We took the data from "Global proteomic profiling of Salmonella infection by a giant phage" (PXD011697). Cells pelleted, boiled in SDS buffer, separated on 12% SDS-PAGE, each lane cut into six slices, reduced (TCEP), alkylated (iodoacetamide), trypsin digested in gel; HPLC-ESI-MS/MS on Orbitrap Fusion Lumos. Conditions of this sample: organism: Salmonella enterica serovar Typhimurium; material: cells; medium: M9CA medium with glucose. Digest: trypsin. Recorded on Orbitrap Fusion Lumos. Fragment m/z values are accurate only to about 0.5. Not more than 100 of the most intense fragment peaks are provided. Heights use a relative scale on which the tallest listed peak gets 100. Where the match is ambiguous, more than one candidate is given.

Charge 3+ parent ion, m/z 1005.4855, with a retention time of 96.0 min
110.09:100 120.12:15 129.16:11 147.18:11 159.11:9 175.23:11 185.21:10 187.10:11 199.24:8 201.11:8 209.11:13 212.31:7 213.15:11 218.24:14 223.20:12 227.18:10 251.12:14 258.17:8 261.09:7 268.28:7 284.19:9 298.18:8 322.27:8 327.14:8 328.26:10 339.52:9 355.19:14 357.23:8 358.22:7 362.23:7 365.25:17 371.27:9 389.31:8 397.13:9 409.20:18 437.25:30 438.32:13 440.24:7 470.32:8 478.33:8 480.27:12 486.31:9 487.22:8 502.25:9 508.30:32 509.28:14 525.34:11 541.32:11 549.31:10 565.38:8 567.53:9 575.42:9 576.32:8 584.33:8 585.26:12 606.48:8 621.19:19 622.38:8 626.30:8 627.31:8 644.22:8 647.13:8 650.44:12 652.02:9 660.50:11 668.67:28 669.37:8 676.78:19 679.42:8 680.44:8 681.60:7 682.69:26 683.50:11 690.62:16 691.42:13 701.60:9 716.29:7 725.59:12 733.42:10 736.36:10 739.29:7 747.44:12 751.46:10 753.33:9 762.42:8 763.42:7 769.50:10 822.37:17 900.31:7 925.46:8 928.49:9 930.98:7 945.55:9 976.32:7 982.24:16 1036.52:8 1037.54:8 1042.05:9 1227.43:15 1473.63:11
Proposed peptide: GELHAIDMDMNHIPDAAM[+15.9949]TIATTALFAK
Posterior probability: 85%
Not ruled out: GELHAIDMDM[+15.9949]NHIPDAAMTIATTALFAK (10%)
Too few site-determining ions to place the modification firmly.
Modified residues: oxidation on M18
Share of listed intensity explained: 37%
Measured neutral mass: 3013.435 Da
Residues the ladder does not order: G1-E2, L3-H4, M8-N11, H12-I13, P14-M18, T19-I20
Annotation for the first candidate: y1 (147.18) | y2 (218.24) | y3 (365.25) | y4 (478.33) | y5 (549.31) | y6 (650.44) | y7 (751.46) | y8 (822.37) | y10 (1036.52) | y15^2+ (769.50) | b2 (187.10) | b4 (437.25) | b5 (508.30) | b6 (621.19) | b7 (736.36) | b11 (1227.43) | b13^2+ (739.29) | b18^3+ (660.50) | y1-18 (129.16) | y2-17 (201.11) | y7-18 (733.42) | a2 (159.11) | imm(H) (110.09) | imm(F) (120.12) | b5 isotope (509.28) | b6 isotope (622.38)